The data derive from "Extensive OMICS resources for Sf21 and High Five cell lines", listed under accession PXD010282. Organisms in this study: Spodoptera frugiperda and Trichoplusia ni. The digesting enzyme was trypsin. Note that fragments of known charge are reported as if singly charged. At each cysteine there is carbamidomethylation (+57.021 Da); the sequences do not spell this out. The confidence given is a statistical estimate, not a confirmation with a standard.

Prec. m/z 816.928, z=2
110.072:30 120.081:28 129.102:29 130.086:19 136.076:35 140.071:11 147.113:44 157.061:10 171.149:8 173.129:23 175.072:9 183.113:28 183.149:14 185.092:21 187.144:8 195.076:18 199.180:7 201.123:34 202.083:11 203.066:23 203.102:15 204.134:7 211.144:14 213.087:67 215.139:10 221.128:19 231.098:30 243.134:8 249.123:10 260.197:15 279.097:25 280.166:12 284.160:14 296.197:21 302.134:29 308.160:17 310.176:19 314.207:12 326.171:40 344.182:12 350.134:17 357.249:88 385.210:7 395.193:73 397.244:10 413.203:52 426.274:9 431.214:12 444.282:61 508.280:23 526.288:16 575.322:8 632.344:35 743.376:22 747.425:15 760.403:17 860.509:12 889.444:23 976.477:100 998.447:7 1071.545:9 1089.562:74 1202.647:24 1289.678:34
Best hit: ETLSLLSEQGMSPLK (prob. 99%)
Molecular formula: C70H121N17O25S
Theoretical neutral mass: 1631.8440 Da
Protein match: Ras-related C3 botulinum toxin substrate 1 (LOC118269867, A0A2H1VTX6)
Protein positions: 127-141
Organism: Spodoptera frugiperda
Assigned peaks: y1-H2O at 129.102, y1-NH3 at 130.086, y1 at 147.113, LS-CO internal at 173.129, LS-H2O internal at 183.113, PL-CO internal at 183.149, SP internal at 185.092, TL-CO internal at 187.144, LS internal at 201.123, a2 at 203.102, PL internal at 211.144, b2-H2O at 213.087, TL internal at 215.139, b2 at 231.098, y2 at 260.197, LSL-H2O internal at 296.197, LSL internal at 314.207, b3-H2O at 326.171, b3 at 344.182, y3 at 357.249, b4-H2O at 413.203, y4-H2O at 426.274, b4 at 431.214, y4 at 444.282, b5-H2O at 526.288, y5 at 575.322, y6 at 632.344, y7-NH3 at 743.376, y7 at 760.403, y8 at 889.444, y9 at 976.477, y10-H2O at 1071.545, y10 at 1089.562, y11 at 1202.647, y12 at 1289.678